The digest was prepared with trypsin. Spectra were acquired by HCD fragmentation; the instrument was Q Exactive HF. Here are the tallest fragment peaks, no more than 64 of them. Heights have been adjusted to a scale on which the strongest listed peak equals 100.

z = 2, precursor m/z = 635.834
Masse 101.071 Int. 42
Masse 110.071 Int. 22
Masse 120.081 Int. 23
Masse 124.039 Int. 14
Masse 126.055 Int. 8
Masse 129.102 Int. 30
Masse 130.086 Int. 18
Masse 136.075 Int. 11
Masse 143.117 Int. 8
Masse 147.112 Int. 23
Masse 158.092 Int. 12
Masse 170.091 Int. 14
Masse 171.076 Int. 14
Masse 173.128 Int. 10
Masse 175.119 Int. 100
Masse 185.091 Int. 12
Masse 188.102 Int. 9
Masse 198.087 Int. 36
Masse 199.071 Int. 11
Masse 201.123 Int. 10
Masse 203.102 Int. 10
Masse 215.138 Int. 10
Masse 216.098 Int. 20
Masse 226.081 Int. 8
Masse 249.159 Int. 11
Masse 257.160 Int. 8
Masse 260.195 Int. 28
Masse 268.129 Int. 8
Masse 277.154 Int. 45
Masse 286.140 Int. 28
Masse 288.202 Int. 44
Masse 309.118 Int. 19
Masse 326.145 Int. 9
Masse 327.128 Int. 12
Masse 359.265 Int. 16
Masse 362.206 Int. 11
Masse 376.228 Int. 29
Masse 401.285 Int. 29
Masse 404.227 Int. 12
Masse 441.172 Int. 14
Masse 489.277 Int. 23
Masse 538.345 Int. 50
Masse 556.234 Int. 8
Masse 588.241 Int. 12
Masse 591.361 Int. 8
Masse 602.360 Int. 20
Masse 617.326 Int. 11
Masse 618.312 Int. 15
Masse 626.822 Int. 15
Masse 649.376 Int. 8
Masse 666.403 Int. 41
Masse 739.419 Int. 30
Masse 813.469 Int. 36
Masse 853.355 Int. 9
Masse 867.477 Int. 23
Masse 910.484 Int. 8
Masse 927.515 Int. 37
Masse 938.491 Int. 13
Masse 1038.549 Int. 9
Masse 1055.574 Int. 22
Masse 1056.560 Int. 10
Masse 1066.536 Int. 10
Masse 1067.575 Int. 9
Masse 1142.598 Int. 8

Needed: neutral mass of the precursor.
The calculation (m/z − 1.00728) × 2 returns 1269.653 Da.

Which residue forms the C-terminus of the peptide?
Arginine, i.e. R.

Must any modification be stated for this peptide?
No, nothing to report.

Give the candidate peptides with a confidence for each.
QSQNFQHILR
Assignment confidence: 99%

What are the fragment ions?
{"a1": 101.07, "Imm-H": 110.07, "Imm-F": 120.08, "y1-NH3": 158.09, "y1": 175.12, "a2": 188.10, "b2-H2O": 198.09, "b2-NH3": 199.07, "b2": 216.10, "y2": 288.20, "b3-H2O": 326.15, "b3-NH3": 327.13, "y3": 401.29, "b4-NH3": 441.17, "y4": 538.35, "b5-NH3": 588.24, "precursor-H2O 2+": 626.82, "y5-NH3": 649.38, "y5": 666.40, "y6": 813.47, "b7-NH3": 853.36, "y7-NH3": 910.48, "y7": 927.52, "y8-NH3": 1038.55, "y8": 1055.57, "y9": 1142.60}

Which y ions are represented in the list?
y1, y2, y3, y4, y5, y6, y7, y8 and y9.

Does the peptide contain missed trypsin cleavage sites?
None present.

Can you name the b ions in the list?
b2.

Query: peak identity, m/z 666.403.
The ion observed at m/z 666.403 is y5. It represents the last 5 residues (QHILR), charge 1+.